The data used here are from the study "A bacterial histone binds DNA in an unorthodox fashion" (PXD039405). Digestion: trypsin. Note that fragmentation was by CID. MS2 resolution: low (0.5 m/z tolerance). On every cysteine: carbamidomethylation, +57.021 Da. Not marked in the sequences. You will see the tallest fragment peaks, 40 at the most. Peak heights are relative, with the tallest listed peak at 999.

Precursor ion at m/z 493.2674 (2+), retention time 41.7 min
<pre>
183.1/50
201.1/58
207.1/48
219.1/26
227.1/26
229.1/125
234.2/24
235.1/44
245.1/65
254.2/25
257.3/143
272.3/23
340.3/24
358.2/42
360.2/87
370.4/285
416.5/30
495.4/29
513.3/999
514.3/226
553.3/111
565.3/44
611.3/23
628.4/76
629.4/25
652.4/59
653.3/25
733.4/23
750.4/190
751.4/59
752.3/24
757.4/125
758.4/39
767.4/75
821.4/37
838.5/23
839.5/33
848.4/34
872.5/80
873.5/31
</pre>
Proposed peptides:
1) LDEDPRLK	0.99
PTMs: none | Molecular formula: C42H72N12O15 | Calculated mass: 984.5240 Da | Error: -3.8 ppm | Bonds covered: 5 of 7 | Measured neutral mass: 984.520 Da | Order not fixed by the main ion series: P5-L7
Fragment annotation: 513.3: y4; 257.3: y4++; 628.4: y5; 757.4: y6; 872.5: y7; 229.1: b2; 358.2: b3; 839.5: b7; 495.4: y4-H2O; 611.3: y5-NH3; 370.4: y6-H2O++; 340.3: b3-H2O; 553.3: b5-NH3; 821.4: b7-H2O; 201.1: a2; 514.3: y4 13C; 629.4: y5 13C; 758.4: y6 13C; 873.5: y7 13C